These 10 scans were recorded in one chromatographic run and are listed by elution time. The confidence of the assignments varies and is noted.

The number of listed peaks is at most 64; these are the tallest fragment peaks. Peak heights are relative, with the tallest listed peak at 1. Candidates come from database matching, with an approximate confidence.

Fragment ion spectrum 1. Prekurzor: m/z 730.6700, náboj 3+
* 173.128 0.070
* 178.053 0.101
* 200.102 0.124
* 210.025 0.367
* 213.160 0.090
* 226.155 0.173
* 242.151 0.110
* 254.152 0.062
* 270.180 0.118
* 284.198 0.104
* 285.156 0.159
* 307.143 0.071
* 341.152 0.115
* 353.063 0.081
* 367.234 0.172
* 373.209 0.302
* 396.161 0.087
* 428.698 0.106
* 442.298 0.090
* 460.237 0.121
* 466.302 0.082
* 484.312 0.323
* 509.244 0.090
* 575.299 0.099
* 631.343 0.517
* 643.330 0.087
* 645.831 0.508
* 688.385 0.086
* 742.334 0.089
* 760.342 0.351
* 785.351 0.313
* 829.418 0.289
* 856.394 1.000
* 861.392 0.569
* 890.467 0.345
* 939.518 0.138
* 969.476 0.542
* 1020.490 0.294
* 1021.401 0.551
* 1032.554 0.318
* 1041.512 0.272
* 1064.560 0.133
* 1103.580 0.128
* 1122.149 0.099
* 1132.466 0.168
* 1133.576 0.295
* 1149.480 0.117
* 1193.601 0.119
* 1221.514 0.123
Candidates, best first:
1. NSGHLFEAIAQC(cam)TGENSPKE selected as M+1: 0.98
Calculated monoisotopic mass: 2187.9855 Da
Taxon: Caenorhabditis elegans
Matched peaks: 373.209 y3, 396.161 b4, 428.698 b8^2, 460.237 y4, 509.244 b5, 742.334 y7-H2O, 760.342 y7, 785.351 b7, 856.394 b8, 861.392 y8, 969.476 b9, 1132.466 y10-NH3, 1149.480 y10

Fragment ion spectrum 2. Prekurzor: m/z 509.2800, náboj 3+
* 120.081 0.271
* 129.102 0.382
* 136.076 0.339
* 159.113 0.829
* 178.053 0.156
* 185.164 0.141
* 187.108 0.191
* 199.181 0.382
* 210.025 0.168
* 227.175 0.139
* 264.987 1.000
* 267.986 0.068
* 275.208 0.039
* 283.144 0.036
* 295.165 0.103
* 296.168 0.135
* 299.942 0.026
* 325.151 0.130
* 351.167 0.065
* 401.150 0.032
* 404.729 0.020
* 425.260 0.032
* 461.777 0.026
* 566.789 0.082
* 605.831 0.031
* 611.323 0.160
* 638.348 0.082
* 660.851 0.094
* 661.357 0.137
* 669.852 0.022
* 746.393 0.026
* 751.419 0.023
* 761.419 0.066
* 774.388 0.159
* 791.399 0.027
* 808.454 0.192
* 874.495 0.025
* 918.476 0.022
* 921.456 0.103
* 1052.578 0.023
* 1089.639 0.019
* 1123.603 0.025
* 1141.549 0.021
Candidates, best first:
1. SVQSAMLGIESFKK selected as M+1: 0.99
Calculated monoisotopic mass: 1523.8018 Da
Taxon: Caenorhabditis elegans
Matched peaks: 120.081 Imm-F, 129.102 y1-H2O, 159.113 a2, 187.108 b2, 275.208 y2, 404.729 y7^2, 605.831 y11^2, 638.348 y5, 660.851 y12-H2O^2, 661.357 y12-NH3^2, 669.852 y12^2, 774.388 b8, 808.454 y7, 1052.578 y9, 1123.603 y10

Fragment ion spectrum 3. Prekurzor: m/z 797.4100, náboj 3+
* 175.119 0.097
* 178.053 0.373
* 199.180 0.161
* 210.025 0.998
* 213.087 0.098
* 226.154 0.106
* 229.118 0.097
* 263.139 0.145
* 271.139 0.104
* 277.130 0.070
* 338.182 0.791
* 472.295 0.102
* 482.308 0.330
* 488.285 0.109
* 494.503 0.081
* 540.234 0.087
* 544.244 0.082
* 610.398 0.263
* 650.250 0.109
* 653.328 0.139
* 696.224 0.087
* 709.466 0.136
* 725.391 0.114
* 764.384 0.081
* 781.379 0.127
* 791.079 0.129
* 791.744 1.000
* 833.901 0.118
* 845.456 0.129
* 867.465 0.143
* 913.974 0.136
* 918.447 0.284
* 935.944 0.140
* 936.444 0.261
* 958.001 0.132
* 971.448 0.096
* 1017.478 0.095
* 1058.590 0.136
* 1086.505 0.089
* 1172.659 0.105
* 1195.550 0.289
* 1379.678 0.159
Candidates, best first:
1. QSFLSHC(cam)ASSLIDAYVKPIPR selected as M+1: 0.65
2. Q(deam)SFLSHC(cam)ASSLIDAYVKPIPR: 0.20
The 1 Da shift has two readings: isotope or deamidation.
Taxon: Caenorhabditis elegans
Matched peaks, assuming the first: 175.119 y1, 472.295 y8^2, 482.308 y4, 544.244 b10-H2O^2, 610.398 y5, 709.466 y6, 791.079 precursor-H2O^3, 845.456 y15^2, 913.974 y16^2, 1058.590 y9

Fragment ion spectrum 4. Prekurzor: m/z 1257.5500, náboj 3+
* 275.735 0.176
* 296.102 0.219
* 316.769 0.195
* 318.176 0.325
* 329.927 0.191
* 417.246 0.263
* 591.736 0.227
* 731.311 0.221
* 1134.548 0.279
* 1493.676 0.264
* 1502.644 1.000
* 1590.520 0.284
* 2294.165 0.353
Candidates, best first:
1. C(cam)YSGVSIPQDKYN(deam)TGGDQFC(cam)DGWC(cam)GSLNSVVNGK: 0.25
2. C(cam)YSGVSIPQDKYNTGGDQFC(cam)DGWC(cam)GSLN(deam)SVVNGK: 0.15
3. C(cam)YSGVSIPQ(deam)DKYNTGGDQFC(cam)DGWC(cam)GSLNSVVNGK: 0.05
4. C(cam)YSGVSIPQDKYNTGGDQ(deam)FC(cam)DGWC(cam)GSLNSVVNGK: 0.05
Matched peaks, assuming the first: 296.102 a2, 318.176 y3, 417.246 y4, 1134.548 y11, 1502.644 y27^2

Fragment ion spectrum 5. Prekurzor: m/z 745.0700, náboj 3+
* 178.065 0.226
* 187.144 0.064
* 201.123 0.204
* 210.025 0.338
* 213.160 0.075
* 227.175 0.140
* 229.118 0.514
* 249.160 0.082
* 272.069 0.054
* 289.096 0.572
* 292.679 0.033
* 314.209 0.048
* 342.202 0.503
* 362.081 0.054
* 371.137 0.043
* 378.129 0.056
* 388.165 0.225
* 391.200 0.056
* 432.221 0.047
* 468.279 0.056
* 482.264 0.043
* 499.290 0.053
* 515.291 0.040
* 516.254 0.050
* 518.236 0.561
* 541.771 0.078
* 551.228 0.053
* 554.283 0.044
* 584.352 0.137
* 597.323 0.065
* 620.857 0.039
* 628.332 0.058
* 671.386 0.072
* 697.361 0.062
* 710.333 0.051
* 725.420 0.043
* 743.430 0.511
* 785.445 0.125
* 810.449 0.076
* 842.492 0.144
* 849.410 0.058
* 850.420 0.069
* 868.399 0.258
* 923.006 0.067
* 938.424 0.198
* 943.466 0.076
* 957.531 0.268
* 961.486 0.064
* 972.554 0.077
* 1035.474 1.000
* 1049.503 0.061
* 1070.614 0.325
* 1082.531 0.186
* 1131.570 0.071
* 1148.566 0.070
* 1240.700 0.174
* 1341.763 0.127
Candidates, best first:
1. C(cam)QVYINLTGIIDVPKEIEK selected as M+1: 0.95
Calculated monoisotopic mass: 2231.1872 Da
Taxon: Caenorhabditis elegans
Matched peaks: 272.069 b2-NH3, 289.096 b2, 342.202 int IID, 371.137 b3-NH3, 388.165 b3, 391.200 int QVY, 468.279 int PKEI, 551.228 b4, 597.323 int PKEIE, 620.857 y11^2, 671.386 y12^2, 725.420 y6-H2O, 743.430 y6, 842.492 y7, 923.006 y16^2, 957.531 y8, 972.554 y17^2, 1049.503 b9, 1070.614 y9, 1240.700 y11, 1341.763 y12

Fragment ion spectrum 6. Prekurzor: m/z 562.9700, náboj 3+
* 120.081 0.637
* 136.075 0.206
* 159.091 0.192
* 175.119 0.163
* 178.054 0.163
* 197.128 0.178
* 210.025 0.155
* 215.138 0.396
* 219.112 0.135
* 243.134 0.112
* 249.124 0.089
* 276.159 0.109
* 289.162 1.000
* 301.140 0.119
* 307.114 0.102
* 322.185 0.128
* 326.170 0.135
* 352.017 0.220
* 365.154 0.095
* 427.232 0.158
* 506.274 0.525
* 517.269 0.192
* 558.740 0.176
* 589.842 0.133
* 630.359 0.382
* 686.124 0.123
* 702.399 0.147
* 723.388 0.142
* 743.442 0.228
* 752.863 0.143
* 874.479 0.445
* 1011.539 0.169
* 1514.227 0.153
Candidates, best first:
1. ELTFALHMLLLDNR selected as M+1: 0.99
Calculated monoisotopic mass: 1684.8971 Da
Taxon: Caenorhabditis elegans
Matched peaks: 120.081 Imm-F, 175.119 y1, 215.138 a2, 219.112 int FA, 243.134 b2, 249.124 int TF, 289.162 y2, 322.185 int ALH, 326.170 b3-H2O, 506.274 y8^2, 517.269 y4, 630.359 y5, 743.442 y6, 874.479 y7, 1011.539 y8

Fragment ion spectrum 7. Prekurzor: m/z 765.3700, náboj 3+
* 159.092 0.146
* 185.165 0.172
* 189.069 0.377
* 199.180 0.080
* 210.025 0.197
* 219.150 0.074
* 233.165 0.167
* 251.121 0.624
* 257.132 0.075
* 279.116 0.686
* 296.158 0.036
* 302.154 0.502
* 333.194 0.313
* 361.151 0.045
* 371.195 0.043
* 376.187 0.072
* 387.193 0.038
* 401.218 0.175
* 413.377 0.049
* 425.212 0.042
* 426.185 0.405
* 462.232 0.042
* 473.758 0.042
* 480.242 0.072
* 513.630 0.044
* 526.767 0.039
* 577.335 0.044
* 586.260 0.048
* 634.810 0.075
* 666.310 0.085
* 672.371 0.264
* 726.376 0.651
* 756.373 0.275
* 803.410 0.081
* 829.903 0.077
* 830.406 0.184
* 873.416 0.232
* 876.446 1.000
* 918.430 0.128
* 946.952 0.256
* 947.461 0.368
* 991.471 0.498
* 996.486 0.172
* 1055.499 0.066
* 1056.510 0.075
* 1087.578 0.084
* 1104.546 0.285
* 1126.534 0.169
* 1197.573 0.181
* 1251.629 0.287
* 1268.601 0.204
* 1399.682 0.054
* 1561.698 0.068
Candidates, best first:
1. GMIVFSFGSVAAAHDMPLEWK selected as M+1: 0.99
Calculated monoisotopic mass: 2292.1071 Da
Taxon: Caenorhabditis elegans
Matched peaks: 159.092 Imm-W, 189.069 b2, 302.154 b3, 333.194 y2, 401.218 b4, 462.232 y3, 634.810 y11^2, 672.371 y5, 756.373 y14^2, 803.410 y6, 829.903 y15^2, 830.406 y15^2 13C, 873.416 y16^2, 918.430 y7, 946.952 y17^2, 947.461 y17^2 13C, 996.486 y18^2, 1055.499 y8, 1056.510 y8 13C, 1126.534 y9, 1197.573 y10, 1268.601 y11

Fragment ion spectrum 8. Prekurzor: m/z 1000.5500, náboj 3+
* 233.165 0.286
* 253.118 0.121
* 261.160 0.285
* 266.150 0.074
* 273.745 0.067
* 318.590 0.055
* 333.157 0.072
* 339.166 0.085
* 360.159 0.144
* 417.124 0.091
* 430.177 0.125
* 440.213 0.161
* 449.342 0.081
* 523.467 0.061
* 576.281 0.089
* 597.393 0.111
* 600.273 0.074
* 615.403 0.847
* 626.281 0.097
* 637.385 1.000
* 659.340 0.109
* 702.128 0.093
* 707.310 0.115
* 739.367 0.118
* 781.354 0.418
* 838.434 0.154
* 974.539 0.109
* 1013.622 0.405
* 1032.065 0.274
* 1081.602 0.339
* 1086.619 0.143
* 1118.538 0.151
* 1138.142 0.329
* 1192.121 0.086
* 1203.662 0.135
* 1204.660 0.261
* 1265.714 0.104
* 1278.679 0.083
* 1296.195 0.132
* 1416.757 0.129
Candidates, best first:
1. LFFANMIVDAVNTLDAHLPLNMIGIKK selected as M+1: 0.90
Calculated monoisotopic mass: 2997.6184 Da
Taxon: Caenorhabditis elegans
Matched peaks: 233.165 a2, 261.160 b2, 333.157 int FAN, 576.281 b5-NH3, 707.310 b6-NH3, 974.539 y18^2, 1013.622 y9, 1032.065 y19^2, 1081.602 y20^2, 1138.142 y21^2, 1203.662 y22^2, 1296.195 y24^2

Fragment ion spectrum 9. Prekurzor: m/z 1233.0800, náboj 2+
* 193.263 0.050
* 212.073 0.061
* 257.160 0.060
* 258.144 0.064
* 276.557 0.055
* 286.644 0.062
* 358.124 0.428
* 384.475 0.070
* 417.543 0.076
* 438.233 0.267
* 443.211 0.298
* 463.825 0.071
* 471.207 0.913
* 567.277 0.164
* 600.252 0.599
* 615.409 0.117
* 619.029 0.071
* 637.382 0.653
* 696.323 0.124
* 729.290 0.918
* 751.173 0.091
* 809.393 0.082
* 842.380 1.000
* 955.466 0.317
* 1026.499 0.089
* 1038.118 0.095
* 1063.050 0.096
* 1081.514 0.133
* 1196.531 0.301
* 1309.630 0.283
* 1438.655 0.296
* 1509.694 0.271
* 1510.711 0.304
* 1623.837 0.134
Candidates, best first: none found

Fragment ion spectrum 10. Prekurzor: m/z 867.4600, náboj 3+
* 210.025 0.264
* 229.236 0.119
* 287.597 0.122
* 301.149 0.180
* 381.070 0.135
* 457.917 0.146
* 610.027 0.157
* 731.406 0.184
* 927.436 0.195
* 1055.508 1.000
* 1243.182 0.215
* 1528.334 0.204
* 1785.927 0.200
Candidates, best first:
1. SNVALGTTAAIFTAILGAFWQYQR selected as M+1: 0.60
Matched peaks: 301.149 b3, 927.436 y6, 1055.508 y8

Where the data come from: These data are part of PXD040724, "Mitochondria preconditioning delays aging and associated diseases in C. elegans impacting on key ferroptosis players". Sampled organism(s): Caenorhabditis elegans. About 4000 worms per sample lysed with a TissueLyser II, in-solution tryptic digestion, micro-SPE clean-up, LC-MS/MS on a Q Exactive. Conditions of this sample: material: whole worms; extract: tryptic digest of worm lysate. The peptides come from proteins digested with trypsin. Spectra from Q Exactive.